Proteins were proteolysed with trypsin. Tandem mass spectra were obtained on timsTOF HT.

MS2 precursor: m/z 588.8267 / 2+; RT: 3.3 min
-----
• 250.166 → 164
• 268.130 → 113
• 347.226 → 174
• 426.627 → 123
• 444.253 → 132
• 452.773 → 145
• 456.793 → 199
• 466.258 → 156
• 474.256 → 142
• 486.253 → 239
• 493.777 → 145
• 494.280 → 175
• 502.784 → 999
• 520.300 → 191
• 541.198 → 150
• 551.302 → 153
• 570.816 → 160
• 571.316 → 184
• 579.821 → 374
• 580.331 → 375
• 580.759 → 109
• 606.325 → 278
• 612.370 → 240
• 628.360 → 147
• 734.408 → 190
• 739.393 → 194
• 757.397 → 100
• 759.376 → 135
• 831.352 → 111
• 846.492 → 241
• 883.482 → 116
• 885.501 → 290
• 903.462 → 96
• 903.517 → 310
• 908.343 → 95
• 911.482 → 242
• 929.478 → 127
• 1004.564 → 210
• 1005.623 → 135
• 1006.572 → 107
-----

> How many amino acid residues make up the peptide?
Residues: 11.

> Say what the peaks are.
- 347.226: y_3 +VTK
- 846.492: y_7
- 903.517: y_8 +G
- 1004.564: y_9 +T
- 502.784: y_9 2+
- 444.253: b_5
- 929.478: b_9
- 885.501: y_8-H2O
- 493.777: y_9-H2O 2+
- 494.280: y_9-NH3 2+
- 911.482: b_9-H2O
- 579.821: prec-H2O 2+
- 486.253: internal KEEV

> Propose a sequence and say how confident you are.
TATGLKEEVTK 99%

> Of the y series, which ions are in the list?
y3, y7, y8 and y9.